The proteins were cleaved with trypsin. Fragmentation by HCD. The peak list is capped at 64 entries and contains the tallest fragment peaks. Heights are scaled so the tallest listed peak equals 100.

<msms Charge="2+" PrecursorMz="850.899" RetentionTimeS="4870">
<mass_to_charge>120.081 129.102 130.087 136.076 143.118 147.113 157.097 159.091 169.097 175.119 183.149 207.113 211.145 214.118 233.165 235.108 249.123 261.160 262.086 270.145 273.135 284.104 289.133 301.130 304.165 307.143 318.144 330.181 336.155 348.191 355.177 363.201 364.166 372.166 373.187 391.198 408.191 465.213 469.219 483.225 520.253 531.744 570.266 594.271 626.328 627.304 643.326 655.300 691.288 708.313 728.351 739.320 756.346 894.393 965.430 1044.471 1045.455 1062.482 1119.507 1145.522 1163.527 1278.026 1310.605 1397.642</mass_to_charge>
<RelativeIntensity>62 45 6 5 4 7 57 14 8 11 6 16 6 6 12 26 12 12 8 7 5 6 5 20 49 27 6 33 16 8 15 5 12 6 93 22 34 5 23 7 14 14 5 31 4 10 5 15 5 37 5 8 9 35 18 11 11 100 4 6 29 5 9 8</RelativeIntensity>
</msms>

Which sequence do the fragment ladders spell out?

The precursor ion at m/z 850.899 carries charge 2+, so its neutral mass is 1699.783 Da.

y series (read from the C-terminus; start 19.018, water plus a proton):
y1 147.113: +128.095 = K
y2 307.143: +160.030 = C(+57.02)
y3 408.191: +101.048 = T
y4 594.271: +186.080 = W
y5 708.313: +114.042 = N
y6 894.393: +186.080 = W
y7 965.430: +71.037 = A
y8 1062.482: +97.052 = P
y9 1163.527: +101.045 = T
y10 1310.605: +147.078 = F
y11 1397.642: +87.037 = S
Gap between the last y ion and the whole peptide (MH+): 303.15 = a gap, perhaps M(+15.99) + R

For the b series, read from the N-terminus and start from a proton (1.007):
b 157.097: +156.090 = a gap, perhaps R, or G + V
b 304.165: +147.068 = F
b 391.198: +87.033 = S

Combined: (156.090 Da)FSFTPAWNWTC[+57.0215]K. These steps give only the mass of each gap.

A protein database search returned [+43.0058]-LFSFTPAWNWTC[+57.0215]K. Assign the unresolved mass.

156.090 = [+43.0058]-L (calculated 156.090)
Its calculated mass is 1699.782 Da, and the precursor gives 1699.783.

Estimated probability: 99%
Peak identities: imm F at 120.081 | a1 at 129.102 | y1-NH3 at 130.087 | y1 at 147.113 | b1 at 157.097 | imm W at 159.091 | PA internal at 169.097 | FS-CO internal at 207.113 | FS internal at 235.108 | FT internal at 249.123 | TC[+57.0215] internal at 262.086 | TPA internal at 270.145 | WN-CO internal at 273.135 | y2-H2O at 289.133 | WN internal at 301.130 | b2 at 304.165 | y2 at 307.143 | SFT-H2O internal at 318.144 | SFT internal at 336.155 | PAW internal at 355.177 | a3 at 363.201 | AWN internal at 372.166 | b3-H2O at 373.187 | b3 at 391.198 | y3 at 408.191 | PAWN internal at 469.219 | FSFT internal at 483.225 | b4-H2O at 520.253 | y8 2+ at 531.744 | y4 at 594.271 | PAWNW internal at 655.300 | y5-NH3 at 691.288 | y5 at 708.313 | PAWNWT internal at 756.346 | y6 at 894.393 | y7 at 965.430 | y8-H2O at 1044.471 | y8-NH3 at 1045.455 | y8 at 1062.482 | y9-H2O at 1145.522 | y9 at 1163.527 | y10 at 1310.605 | y11 at 1397.642